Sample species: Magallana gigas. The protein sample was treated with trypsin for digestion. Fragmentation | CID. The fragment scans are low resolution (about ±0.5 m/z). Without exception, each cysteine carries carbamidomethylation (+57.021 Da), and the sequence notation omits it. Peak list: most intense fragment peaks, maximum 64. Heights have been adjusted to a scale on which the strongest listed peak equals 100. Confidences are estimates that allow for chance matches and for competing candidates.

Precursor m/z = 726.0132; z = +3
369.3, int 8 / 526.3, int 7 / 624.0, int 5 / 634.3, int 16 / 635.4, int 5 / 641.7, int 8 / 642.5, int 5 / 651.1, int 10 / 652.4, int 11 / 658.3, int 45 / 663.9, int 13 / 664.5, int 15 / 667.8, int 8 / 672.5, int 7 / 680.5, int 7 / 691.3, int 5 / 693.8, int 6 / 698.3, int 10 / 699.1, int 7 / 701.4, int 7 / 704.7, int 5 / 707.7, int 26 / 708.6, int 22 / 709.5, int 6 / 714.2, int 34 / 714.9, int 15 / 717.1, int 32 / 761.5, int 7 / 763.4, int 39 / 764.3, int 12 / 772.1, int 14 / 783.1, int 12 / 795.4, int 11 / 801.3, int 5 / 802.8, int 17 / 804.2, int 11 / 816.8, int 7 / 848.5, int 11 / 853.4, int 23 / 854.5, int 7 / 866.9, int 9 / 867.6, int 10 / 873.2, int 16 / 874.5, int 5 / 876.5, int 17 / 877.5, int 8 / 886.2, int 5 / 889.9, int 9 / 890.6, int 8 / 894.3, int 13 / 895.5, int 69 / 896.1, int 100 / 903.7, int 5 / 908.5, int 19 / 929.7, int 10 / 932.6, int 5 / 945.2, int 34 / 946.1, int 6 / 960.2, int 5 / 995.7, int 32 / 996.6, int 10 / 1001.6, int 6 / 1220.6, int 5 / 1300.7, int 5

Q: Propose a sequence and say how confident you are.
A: GETVGEEDIEKIIEDESQR (prob. 99%)

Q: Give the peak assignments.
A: 369.3 = b4-H2O, 624.0 = y10++, 634.3 = y5, 635.4 = y5 13C, 651.1 = b12++, 680.5 = y11++, 698.3 = b13-H2O++, 707.7 = b13++, 763.4 = y6, 764.3 = y6 13C, 772.1 = b14++, 802.8 = y13++, 866.9 = y14++, 876.5 = y7, 877.5 = y7 13C, 894.3 = b16++, 895.5 = y15++, 945.2 = y16++, 995.7 = y17++, 1001.6 = b18++, 1300.7 = b12

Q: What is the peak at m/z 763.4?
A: The signal at m/z 763.4 corresponds to y6, namely the last 6 residues (EDESQR), charge 1+.